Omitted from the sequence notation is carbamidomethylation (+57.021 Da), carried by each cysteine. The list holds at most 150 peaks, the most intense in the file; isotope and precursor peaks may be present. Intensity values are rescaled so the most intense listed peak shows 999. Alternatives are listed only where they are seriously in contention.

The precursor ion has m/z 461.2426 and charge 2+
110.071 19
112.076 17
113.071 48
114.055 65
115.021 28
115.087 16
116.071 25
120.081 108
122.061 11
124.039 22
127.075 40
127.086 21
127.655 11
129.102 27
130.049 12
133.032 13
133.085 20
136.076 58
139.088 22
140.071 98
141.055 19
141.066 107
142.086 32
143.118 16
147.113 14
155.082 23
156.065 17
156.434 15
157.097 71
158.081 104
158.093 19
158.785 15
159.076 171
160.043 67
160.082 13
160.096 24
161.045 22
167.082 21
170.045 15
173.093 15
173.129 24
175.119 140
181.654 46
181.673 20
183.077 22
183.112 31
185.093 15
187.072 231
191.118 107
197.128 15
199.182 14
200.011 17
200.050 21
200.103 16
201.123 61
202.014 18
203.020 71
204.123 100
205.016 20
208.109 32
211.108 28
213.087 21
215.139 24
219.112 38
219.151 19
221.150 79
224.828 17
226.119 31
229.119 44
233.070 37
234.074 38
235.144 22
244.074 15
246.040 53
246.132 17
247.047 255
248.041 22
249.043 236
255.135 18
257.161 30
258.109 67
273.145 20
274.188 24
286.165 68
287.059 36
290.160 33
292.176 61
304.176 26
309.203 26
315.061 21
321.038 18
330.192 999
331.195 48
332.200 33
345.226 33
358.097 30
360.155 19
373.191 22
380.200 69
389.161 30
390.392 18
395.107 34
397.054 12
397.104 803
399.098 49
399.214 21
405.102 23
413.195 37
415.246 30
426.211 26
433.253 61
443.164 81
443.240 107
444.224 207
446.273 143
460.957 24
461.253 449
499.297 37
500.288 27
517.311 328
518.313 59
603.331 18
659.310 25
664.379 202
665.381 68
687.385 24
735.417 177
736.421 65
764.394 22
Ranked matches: {"GEAFATAVR": "confident, 99%"}
Mods: none
Chemical formula: C40H64N12O13
Mass error: -1.0 ppm
Explained intensity: 23%
Cleavages seen: 7 of 8
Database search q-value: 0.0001
Protein match: UDP-N-acetylmuramoylalanine--D-glutamate ligase (murD, P9WJL5)
Residues: 484-492
Measured neutral mass: 920.471 Da
Interpreted peaks: immonium F = 120.081 | y1-NH3+ = 158.093 | a2+ = 159.076 | a2+ 13C = 160.082 | y1+ = 175.119 | b2+ = 187.072 | y2-NH3+ = 257.161 | b3+ = 258.109 | y2+ = 274.188 | y3+ = 345.226 | y4+ = 446.273 | y5-H2O+ = 499.297 | y5-NH3+ = 500.288 | y5+ = 517.311 | y5+ 13C = 518.313 | y6+ = 664.379 | y6+ 13C = 665.381 | y7+ = 735.417 | y7+ 13C = 736.421

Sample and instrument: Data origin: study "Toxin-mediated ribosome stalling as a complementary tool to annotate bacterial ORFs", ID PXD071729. The biological material was derived from Mycobacterium tuberculosis H37Rv. enzyme=trypsin. The spectra were recorded on Orbitrap Eclipse.